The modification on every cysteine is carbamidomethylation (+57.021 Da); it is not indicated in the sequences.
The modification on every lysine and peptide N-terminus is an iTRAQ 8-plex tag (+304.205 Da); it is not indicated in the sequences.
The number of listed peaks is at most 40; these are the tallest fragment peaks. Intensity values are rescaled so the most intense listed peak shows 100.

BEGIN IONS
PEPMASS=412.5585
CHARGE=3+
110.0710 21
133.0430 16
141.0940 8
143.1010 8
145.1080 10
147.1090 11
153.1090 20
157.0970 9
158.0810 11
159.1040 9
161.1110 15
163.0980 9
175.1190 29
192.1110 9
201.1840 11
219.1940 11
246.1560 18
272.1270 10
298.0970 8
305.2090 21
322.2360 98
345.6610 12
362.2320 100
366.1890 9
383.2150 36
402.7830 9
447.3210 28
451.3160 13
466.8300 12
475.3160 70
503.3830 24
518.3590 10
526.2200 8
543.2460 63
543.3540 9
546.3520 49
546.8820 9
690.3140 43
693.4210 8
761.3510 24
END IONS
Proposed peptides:
1. GLAFCHAR [0.99]
Theoretical neutral mass: 1234.6548 Da
Error: -0.9 ppm
Precursor neutral mass: 1234.654 Da
Residues the ladder does not order: none
Peak identities:
175.1190,y(1)+
246.1560,y(2)+
383.2150,y(3)+
192.1110,y(3)++
543.2460,y(4)+
272.1270,y(4)++
690.3140,y(5)+
345.6610,y(5)++
761.3510,y(6)+
362.2320,b(1)+
475.3160,b(2)+
546.3520,b(3)+
693.4210,b(4)+
366.1890,y(3)-NH3+
526.2200,y(4)-NH3+
447.3210,a(2)+
518.3590,a(3)+
298.0970,internal CH
110.0710,Imm-H
133.0430,Imm-C(cam)

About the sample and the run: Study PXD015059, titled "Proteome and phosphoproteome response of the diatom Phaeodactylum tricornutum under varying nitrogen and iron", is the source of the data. Origin (species): Phaeodactylum tricornutum. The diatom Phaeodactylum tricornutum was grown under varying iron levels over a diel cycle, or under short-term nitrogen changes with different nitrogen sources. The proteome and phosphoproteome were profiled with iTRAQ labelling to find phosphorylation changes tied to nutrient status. Conditions of this sample: material: cells. Cleavage enzyme: trypsin. Instrument: LTQ Orbitrap Velos.